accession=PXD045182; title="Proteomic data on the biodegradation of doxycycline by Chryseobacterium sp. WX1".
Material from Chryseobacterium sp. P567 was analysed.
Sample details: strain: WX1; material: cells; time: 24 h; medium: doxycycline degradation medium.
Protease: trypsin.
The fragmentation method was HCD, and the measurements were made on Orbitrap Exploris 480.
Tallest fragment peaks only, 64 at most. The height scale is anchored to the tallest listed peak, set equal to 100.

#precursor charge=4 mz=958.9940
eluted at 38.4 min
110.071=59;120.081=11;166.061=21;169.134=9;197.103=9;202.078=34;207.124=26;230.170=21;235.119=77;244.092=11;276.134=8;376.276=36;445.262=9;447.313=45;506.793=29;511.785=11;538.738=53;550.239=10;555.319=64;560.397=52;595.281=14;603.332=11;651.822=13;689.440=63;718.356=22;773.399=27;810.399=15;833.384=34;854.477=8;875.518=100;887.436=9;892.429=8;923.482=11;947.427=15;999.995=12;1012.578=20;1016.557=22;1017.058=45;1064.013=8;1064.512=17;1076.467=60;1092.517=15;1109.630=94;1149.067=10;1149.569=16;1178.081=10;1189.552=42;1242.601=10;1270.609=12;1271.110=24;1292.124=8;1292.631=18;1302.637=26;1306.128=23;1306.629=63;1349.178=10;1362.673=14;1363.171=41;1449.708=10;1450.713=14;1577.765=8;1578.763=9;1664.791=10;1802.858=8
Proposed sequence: [TMT6plex]-SGASADDNEIIFQSHPVEGLGEGAIPHWELAK[TMT6plex]
Posterior probability: 0.99
Lower-ranked matches: none in contention
Calculated monoisotopic mass: 3831.9474 Da; Error: -0.1 ppm; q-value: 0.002; Source protein: Serine--tRNA ligase (EU348_13285, A0A411DP65); Protein positions: 117-148; Order taken from the database: S1-A3, S4-A5, P16-E18, G21-G23
What each peak is: 110.071 -> Imm-H, 120.081 -> Imm-F, 207.124 -> internal HP-CO, 230.170 -> intact tag, 235.119 -> internal HP, 244.092 -> internal NE, 276.134 -> internal FQ, 376.276 -> y1, 445.262 -> b3, 447.313 -> y2, 506.793 -> y6++, 550.239 -> internal PHWE, 555.319 -> y7++, 560.397 -> y3, 603.332 -> b5, 689.440 -> y4, 718.356 -> b6, 833.384 -> b7, 875.518 -> y5, 892.429 -> b15-H2O++, 947.427 -> b8, 1012.578 -> y6, 1016.557 -> y17++, 1017.058 -> y17++ iso1, 1064.013 -> b18++, 1064.512 -> b18++ iso1, 1076.467 -> b9, 1092.517 -> b19++, 1109.630 -> y7, 1149.067 -> b20++, 1149.569 -> b20++ iso1, 1189.552 -> b10, 1270.609 -> b23++, 1271.110 -> b23++ iso1, 1302.637 -> b11, 1306.128 -> b24++, 1306.629 -> b24++ iso1, 1362.673 -> b25++, 1363.171 -> b25++ iso1, 1449.708 -> b12, 1450.713 -> b12 iso1, 1577.765 -> b13, 1578.763 -> b13 iso1, 1664.791 -> b14